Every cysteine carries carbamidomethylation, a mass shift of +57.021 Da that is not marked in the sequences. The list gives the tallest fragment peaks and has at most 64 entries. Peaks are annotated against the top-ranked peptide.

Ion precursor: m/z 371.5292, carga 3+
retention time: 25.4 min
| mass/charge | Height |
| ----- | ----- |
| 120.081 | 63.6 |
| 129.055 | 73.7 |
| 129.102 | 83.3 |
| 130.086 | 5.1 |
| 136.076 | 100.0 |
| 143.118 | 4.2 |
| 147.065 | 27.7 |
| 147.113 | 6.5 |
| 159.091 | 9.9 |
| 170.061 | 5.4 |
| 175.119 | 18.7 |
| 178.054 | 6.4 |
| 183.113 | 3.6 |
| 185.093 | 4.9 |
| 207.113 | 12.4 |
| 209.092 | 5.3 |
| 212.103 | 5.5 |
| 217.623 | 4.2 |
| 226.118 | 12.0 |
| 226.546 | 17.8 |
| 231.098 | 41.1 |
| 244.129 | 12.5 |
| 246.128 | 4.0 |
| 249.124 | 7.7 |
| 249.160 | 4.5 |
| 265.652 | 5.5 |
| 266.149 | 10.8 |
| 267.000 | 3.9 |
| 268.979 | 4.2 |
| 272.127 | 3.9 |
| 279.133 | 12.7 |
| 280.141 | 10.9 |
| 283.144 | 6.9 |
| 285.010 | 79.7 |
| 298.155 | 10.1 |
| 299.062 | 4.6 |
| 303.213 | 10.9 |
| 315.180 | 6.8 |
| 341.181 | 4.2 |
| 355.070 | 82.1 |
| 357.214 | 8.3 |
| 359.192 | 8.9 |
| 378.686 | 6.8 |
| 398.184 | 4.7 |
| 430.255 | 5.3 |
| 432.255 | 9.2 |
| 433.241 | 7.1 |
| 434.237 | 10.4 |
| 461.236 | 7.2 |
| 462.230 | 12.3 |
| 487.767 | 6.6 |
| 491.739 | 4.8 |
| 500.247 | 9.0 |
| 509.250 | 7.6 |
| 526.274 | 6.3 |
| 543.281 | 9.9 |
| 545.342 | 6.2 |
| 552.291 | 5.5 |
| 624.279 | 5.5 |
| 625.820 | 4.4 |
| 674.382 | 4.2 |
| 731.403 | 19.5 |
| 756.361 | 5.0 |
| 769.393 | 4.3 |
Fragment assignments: immonium W at 159.091 | y2 at 231.098 | y3-H2O at 341.181 | b3 at 357.214 | y3 at 359.192 | y6++ at 378.686 | y8-NH3++ at 491.739 | y8++ at 500.247 | y6 at 756.361
Possible peptides: {"IKDPNWKPD": 0.50}
Precursor neutral mass: 1111.566 Da

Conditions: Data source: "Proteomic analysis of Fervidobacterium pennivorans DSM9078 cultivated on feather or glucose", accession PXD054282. Sample source (organism): Fervidobacterium pennivorans DSM 9078. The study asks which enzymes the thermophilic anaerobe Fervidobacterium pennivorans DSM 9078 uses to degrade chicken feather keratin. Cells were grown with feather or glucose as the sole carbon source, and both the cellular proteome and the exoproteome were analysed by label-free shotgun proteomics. Recorded for this sample: strain: DSM 9078; genome: CP003260. Digestion: trypsin. MS used: Orbitrap Exploris 480.